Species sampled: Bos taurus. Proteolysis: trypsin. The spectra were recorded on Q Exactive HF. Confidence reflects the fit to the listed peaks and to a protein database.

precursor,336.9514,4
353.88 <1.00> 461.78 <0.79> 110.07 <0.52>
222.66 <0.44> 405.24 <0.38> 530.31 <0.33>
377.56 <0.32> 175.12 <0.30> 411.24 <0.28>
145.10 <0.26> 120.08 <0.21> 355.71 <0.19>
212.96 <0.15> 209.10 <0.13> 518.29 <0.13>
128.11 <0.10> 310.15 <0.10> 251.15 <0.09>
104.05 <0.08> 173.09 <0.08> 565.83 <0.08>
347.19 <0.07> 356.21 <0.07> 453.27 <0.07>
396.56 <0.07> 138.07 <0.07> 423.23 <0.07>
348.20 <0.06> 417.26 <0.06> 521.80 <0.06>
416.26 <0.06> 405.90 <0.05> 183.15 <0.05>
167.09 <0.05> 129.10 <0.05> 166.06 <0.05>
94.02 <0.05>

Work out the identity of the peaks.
[(110.07, "imm H"), (145.10, "int(TA-CO)"), (173.09, "int(TA)"), (175.12, "y1"), (209.10, "int(AH)"), (222.66, "y3^2+"), (251.15, "int(HL)"), (310.15, "int(TAH)"), (347.19, "y5-NH3^2+"), (353.88, "y8^3+"), (355.71, "y5^2+"), (377.56, "y9^3+"), (405.24, "y6^2+"), (411.24, "y10^3+"), (423.23, "b4"), (453.27, "y7-NH3^2+"), (461.78, "y7^2+"), (521.80, "y8-NH3^2+"), (530.31, "y8^2+"), (565.83, "y9^2+")]

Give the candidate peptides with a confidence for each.
ITAHLVHELRR
P(correct): 0.99

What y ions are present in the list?
y1, y3, y5, y6, y7, y8, y9 and y10.

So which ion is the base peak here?
The identity of the m/z 353.88 peak is y8^3+: the last 8 residues (HLVHELRR), charge 3+.

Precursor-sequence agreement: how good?
By calculation the m/z is 336.9519, which means an error of -1.6 ppm.